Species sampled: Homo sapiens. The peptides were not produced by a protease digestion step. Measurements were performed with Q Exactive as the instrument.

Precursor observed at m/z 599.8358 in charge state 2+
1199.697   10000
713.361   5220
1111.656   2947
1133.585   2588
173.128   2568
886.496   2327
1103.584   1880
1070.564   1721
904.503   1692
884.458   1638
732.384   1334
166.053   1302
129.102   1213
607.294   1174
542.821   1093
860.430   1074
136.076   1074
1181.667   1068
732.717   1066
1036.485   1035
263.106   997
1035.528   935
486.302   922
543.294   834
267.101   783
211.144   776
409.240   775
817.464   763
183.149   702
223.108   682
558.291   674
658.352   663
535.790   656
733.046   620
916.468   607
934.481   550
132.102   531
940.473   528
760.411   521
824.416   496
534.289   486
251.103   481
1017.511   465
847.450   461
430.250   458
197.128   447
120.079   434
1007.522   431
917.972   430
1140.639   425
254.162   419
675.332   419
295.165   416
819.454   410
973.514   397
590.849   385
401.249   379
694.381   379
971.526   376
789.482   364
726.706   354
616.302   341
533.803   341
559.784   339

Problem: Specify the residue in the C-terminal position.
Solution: L/I, that is, leucine or isoleucine.

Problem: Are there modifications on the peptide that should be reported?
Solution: Negative.

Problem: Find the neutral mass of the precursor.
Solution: In daltons, 1197.657, from (m/z − 1.00728) × 2.

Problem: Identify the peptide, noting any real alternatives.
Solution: KPIFPPHSYI - 0.99

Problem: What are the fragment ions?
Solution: 120.079 F immonium | 132.102 y1 | 136.076 Y immonium | 295.165 y2 | 409.240 b7++ | 486.302 b4 | 534.289 b9++ | 535.790 y9++ | 713.361 y6 | 817.464 b7 | 860.430 y7 | 886.496 b8-H2O | 904.503 b8 | 973.514 y8 | 1070.564 y9

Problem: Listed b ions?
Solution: b4, b7, b8 and b9.